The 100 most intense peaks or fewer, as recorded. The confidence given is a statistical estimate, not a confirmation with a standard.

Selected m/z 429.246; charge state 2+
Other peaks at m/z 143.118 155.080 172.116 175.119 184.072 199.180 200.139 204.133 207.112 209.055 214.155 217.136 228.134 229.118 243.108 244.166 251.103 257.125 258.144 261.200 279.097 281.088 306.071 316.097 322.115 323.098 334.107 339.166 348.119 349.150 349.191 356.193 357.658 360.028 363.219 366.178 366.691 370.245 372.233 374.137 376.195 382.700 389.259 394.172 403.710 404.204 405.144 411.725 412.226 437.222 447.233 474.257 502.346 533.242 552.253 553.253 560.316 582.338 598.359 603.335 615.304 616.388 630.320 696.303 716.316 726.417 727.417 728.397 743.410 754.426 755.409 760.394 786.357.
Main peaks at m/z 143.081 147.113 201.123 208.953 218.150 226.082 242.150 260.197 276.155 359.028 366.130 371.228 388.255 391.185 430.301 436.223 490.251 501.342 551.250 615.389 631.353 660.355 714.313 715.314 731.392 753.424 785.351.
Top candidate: NQNIQLK (confidence 98%)
PTMs: none | Bond coverage: 5 of 6 | Measured neutral mass: 856.477 Da | Order not fixed by the main ion series: N1-Q2
What each peak is: 147.113 [y1]; 226.082 [b2-17]; 243.108 [b2]; 260.197 [y2]; 261.200 [y2 13C]; 356.193 [internal QNI]; 370.245 [y3-18]; 371.228 [y3-17]; 372.233 [y3-17 13C]; 388.255 [y3]; 389.259 [y3 13C]; 501.342 [y4]; 502.346 [y4 13C]; 598.359 [y5-17]; 615.389 [y5]; 616.388 [y5 13C]; 726.417 [y6-17]
Looks chimeric with: AAYDSMAK (2+), giving 143.081 [b2]; 218.150 [y2]; 349.191 [y3]; 436.223 [y4]; 551.250 [y5]; 714.313 [y6]; 785.351 [y7]

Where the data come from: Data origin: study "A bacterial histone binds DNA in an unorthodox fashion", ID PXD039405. Recorded for this sample: organism: Bdellovibrio bacteriovorus; material: cells; extract: whole cell extract; method: Q Exactive, HCD, 120 min gradient. Enzymatic digestion was performed using trypsin. The method of fragmentation was HCD.